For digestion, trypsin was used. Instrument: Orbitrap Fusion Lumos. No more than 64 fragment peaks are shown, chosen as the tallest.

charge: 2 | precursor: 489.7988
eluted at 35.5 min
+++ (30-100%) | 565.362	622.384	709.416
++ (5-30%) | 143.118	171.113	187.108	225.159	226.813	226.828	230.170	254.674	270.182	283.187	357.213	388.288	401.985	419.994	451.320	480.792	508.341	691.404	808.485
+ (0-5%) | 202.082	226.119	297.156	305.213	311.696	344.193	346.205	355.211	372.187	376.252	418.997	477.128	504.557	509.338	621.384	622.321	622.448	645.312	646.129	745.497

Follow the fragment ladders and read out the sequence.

The precursor m/z of 489.7988 at charge 2+ translates to a neutral mass of 977.583 Da.

y series, C-terminal residue first, counted from water plus a proton (19.018):
y1 451.320: +432.302 = K(+304.21)
y2 508.341: +57.021 = G
y3 565.362: +57.021 = G
y4 622.384: +57.022 = G
y5 709.416: +87.032 = S
y6 808.485: +99.069 = V
Whole peptide (MH+) minus the last y ion: 170.11 = perhaps A + V, or G + L/I (order unknown)

b ladder, starting at 1.007 for a proton, read from the N-terminus:
b2 171.113: +170.106 = perhaps A + V, or G + L/I (order unknown)
b3 270.182: +99.069 = V
b4 357.213: +87.031 = S

Partial sequence: [170.106 Da]VSGGGK(tmtpro).

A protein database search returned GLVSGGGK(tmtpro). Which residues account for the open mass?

170.106: GL, 170.106 by calculation
Its calculated mass is 977.583 Da, and the precursor gives 977.583.

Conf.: firm, 99%
Annotated peaks: [(709.416, "y5"), (622.384, "y4"), (565.362, "y3"), (508.341, "y2"), (171.113, "b2"), (143.118, "a2"), (451.320, "y1"), (480.792, "p-H2O^2"), (187.108, "int(VS)"), (270.182, "b3"), (357.213, "b4"), (808.485, "y6"), (691.404, "y5-H2O"), (305.213, "whole tag"), (346.205, "y5-H2O^2"), (311.696, "y4^2"), (202.082, "int(SGG)"), (355.211, "y5^2")]